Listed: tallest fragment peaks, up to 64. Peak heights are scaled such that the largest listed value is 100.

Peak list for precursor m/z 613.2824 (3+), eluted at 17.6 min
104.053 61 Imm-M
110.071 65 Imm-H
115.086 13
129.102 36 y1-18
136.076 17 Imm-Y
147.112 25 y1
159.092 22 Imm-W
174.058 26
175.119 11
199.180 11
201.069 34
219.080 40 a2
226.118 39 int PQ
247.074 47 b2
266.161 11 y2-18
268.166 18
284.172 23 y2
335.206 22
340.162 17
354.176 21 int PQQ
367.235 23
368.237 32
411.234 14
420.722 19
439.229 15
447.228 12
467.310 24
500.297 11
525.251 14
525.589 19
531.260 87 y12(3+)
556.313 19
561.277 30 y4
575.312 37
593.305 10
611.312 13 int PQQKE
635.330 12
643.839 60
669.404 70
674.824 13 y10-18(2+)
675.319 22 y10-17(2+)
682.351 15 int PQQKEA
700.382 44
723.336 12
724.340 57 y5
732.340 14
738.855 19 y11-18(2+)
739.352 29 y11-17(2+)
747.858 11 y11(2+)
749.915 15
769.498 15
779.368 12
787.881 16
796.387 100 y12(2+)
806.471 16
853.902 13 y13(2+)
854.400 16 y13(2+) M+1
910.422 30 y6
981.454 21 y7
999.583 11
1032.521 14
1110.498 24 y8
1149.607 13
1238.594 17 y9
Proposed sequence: MDPQQKEAWYNYHK
Posterior probability: 0.99
Share of listed intensity explained: 56%
Cleavages seen: 11 of 13
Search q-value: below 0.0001
Species: Akkermansia muciniphila

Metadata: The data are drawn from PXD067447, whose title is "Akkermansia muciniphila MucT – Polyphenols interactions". The sample comes from Akkermansia muciniphila ATCC BAA-835. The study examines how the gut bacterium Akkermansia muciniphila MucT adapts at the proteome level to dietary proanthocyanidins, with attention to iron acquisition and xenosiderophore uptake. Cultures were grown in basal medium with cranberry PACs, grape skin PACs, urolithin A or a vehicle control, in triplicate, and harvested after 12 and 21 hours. Sample conditions: strain: MucT (ATCC BAA-835); material: cells; medium: basal medium; treatment: vehicle control; time: 12 h. Protease for the digest: trypsin. Fragmentation by HCD; spectra measured on Orbitrap Exploris 480.